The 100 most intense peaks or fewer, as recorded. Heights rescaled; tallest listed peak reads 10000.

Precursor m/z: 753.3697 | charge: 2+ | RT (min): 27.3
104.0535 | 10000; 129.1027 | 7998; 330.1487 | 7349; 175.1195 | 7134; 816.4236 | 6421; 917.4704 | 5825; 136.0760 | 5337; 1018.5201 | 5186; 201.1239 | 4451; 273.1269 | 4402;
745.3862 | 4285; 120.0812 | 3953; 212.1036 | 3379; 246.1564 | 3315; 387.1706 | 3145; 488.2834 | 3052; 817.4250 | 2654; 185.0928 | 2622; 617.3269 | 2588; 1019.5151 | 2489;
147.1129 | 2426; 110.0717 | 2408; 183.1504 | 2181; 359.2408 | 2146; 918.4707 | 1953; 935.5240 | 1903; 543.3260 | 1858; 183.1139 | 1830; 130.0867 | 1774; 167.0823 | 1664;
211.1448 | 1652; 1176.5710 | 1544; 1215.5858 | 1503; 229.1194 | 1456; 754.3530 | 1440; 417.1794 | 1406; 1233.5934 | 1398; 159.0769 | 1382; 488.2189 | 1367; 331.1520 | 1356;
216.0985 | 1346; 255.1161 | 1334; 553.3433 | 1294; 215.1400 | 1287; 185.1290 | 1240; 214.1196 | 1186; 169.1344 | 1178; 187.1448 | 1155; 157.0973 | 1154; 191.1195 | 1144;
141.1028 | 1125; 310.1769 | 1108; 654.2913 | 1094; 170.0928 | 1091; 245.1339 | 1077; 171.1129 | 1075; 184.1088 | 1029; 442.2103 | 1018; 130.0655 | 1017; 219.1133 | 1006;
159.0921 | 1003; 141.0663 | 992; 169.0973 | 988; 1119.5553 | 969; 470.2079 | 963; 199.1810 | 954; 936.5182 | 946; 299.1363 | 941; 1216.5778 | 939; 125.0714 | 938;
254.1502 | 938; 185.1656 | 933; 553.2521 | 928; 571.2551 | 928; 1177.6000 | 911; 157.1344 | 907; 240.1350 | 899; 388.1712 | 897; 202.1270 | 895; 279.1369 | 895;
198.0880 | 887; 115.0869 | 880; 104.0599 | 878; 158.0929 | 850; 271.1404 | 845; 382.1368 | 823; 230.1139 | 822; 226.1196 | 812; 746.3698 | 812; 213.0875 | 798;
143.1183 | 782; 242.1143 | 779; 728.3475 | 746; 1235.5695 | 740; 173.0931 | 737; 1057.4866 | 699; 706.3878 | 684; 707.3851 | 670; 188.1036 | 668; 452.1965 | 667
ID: (+27.99)-LMGGTTTAQEEIAR
Assignment confidence: 85%
PTMs: formylation on the N-terminus
Theoretical neutral mass: 1504.7192 Da
Precursor mass error: +3.8 ppm
Explained intensity: 47%
Backbone bonds with an ion: 12 of 13
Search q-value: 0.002
Protein: OmpA-like domain-containing protein (NITMOv2_2507, A0A0K2GD97)
Residues: 204-217
Organism: Nitrospira moscoviensis
Neutral mass: 1504.725 Da
Annotated peaks:
104.05 → Imm-M
141.07 → int. GT-H2O
157.13 → int. IA-CO
158.09 → y1-NH3
159.08 → int. GT
173.09 → int. TA
175.12 → y1
185.13 → int. IA
198.09 → int. GGT-H2O
216.10 → int. GGT
245.13 → a2
246.16 → y2
255.12 → b2-H2O
273.13 → b2
330.15 → b3
331.15 → b3+i
359.24 → y3
387.17 → b4
388.17 → b4+i
470.21 → b5-H2O
488.22 → b5
488.28 → y4
571.26 → b6-H2O
617.33 → y5
745.39 → y6
816.42 → y7
817.43 → y7+i
917.47 → y8
918.47 → y8+i
1018.52 → y9
1019.52 → y9+i

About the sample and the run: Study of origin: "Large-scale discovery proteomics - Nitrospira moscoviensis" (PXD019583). Species sampled: Nitrospira moscoviensis. Experimental condition: strain: M-1; genome: NZ_CP011801.1; material: cells; medium: NOB mineral salts medium with nitrite; setting: membrane bioreactor, steady state; extract: membrane protein fraction (DDM solubilised). The enzyme used for digestion was trypsin. The data come from Q Exactive.